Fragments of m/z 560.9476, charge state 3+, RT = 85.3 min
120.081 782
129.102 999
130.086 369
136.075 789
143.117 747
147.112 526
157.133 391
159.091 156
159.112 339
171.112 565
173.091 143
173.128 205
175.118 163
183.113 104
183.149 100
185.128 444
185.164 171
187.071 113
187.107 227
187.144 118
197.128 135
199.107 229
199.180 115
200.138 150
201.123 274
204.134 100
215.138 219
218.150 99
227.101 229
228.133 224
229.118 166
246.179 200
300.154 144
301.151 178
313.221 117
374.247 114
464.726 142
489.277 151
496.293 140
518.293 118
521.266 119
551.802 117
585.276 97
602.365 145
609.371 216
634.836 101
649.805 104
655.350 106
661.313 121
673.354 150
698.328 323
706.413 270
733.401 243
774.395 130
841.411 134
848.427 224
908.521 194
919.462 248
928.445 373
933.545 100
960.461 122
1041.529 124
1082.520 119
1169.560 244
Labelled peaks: y(1) (147.112), y(2) (218.150), y(3) (374.247), y(4) (489.277), y(5) (602.365), y(6) (733.401), y(7) (848.427), y(8) (919.462), y(9) (1082.520), y(10) (1169.560), y(10)^2+ (585.276), y(11)^2+ (649.805), y(12)^2+ (698.328), b(2) (185.128), y(1)-18 (129.102), y(1)-17 (130.086), y(2)-18 (200.138), y(2)-17 (201.123), a(2) (157.133), immonium Y (136.075)
Suggested sequence: IATPESYADMLDRAK (tentative, 50%) / IATPESYADMIDRAK (tentative, 50%)

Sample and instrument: Protease: trypsin. The fragmentation method was HCD, and the measurements were made on Q Exactive Plus.